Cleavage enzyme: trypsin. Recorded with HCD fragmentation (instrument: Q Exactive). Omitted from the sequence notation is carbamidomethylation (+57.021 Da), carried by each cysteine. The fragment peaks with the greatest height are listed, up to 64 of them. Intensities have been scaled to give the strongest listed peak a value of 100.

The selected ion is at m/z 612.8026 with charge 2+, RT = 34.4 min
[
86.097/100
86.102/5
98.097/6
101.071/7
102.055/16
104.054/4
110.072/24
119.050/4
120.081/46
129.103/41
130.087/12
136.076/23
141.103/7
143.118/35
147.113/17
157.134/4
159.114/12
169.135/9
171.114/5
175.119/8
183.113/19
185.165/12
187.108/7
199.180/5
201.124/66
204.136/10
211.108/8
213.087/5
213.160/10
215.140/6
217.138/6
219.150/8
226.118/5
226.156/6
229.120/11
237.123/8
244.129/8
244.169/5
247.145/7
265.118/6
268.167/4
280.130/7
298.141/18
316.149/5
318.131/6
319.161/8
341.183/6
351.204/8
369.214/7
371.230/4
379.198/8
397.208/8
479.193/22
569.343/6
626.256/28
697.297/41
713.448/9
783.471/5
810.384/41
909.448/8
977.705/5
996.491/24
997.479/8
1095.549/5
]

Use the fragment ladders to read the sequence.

For the precursor at m/z 612.8026 in charge state 2+, the neutral mass is 1223.591 Da.

y series, C-terminal end first, starting from the mass of water plus a proton (19.018):
y1 147.113: +128.095 = K
y2 204.136: +57.023 = G
y3 319.161: +115.025 = D
y4 479.193: +160.032 = C(+57.02)
y5 626.256: +147.063 = F
y6 697.297: +71.041 = A
y7 810.384: +113.087 = L/I
y8 909.448: +99.064 = V
y9 996.491: +87.043 = S
y10 1095.549: +99.058 = V
What is left from the last y ion to MH+: 129.05 = E

b series from the N-terminal end, starting value H+ (1.007):
b2 229.120: +228.113 = a gap that may be D + L/I, or E + V, or M + P (this step gives no order)
b3 316.149: +87.029 = S

Record: peptide EVSVLAFCDGK, matched; mass 1223.586 Da, calculated. These steps cannot tell L from I.

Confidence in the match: 0.99
Labelled peaks: imm L/I at 86.097; a1 at 102.055; imm F at 120.081; y1-H2O at 129.103; y1-NH3 at 130.087; y1 at 147.113; internal VL-CO at 185.165; y2-NH3 at 187.108; a2 at 201.124; y2 at 204.136; b2-H2O at 211.108; internal VL at 213.160; b2 at 229.120; b3-H2O at 298.141; b3 at 316.149; y3 at 319.161; internal SVLA at 371.230; b4-H2O at 397.208; y4 at 479.193; y5 at 626.256; y6 at 697.297; y7 at 810.384; y8 at 909.448; y9 at 996.491; y10 at 1095.549